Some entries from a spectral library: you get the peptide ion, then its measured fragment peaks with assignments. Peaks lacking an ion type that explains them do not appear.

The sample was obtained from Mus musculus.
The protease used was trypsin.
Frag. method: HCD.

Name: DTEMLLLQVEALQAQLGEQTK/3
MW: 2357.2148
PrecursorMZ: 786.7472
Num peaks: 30
189.086 17 a2
199.071 25 b2-H2O
217.082 14 b2
227.176 11 internal-LL
242.150 25 internal-LQ
248.162 15 y2
300.156 12 internal-VEA
313.189 10 internal-ALQ
328.115 40 b3-H2O
346.124 50 b3
355.236 13 internal-LLQ
358.213 13 y3-H2O
376.219 14 y3
477.166 37 b4
487.251 10 y4-H2O
505.263 11 y4
562.284 100 y5
590.245 34 b5
675.370 57 y6
685.330 13 b6-H2O
703.335 28 b6
803.432 29 y7
816.419 22 b7
874.467 84 y8
985.491 35 y9-NH3
1002.515 32 y9
1115.613 18 y10
1186.629 33 y11
1315.681 22 y12
1414.765 16 y13
Chance of being right: 0.99